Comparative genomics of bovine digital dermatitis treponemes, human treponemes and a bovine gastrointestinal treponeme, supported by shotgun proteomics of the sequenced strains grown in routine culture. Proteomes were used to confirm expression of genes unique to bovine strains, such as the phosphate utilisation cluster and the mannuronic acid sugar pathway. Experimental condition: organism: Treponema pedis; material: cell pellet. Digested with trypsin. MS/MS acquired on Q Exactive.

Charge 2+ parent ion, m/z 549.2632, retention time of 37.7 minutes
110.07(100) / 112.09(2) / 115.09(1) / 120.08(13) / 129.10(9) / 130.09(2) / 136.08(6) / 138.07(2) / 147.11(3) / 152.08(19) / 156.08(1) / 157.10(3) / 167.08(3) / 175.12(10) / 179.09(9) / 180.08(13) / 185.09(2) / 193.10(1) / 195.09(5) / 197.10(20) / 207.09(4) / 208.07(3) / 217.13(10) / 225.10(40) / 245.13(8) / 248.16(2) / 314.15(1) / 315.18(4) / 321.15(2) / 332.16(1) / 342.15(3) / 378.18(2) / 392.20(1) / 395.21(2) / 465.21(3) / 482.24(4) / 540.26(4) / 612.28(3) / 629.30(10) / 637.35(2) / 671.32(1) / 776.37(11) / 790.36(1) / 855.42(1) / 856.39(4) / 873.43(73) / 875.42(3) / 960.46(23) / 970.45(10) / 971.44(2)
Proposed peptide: HSPFFSGYR - high, 99%
Mods: none; Precursor error: +2.6 ppm; Share of listed intensity explained: 78%; Cleavages seen: 7 of 8; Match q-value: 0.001; Stretches of unproven order: G7-Y8
Assignments: 110.07 -> H immonium, 112.09 -> R-NH3 immonium, 120.08 -> F immonium, 136.08 -> Y immonium, 157.10 -> int SP-CO, 167.08 -> int SP-H2O, 175.12 -> y1+, 185.09 -> int SP, 197.10 -> a2+, 207.09 -> b2-H2O+, 217.13 -> int PF-CO, 225.10 -> b2+, 245.13 -> int PF, 314.15 -> int SPF-H2O, 321.15 -> y2-NH3+, 332.16 -> int SPF, 378.18 -> y3-NH3+, 392.20 -> int PFF, 395.21 -> y3+, 465.21 -> y4-NH3+, 482.24 -> y4+, 540.26 -> precursor-H2O++, 612.28 -> y5-NH3+, 629.30 -> y5+, 776.37 -> y6+, 855.42 -> y7-H2O+, 873.43 -> y7+, 960.46 -> y8+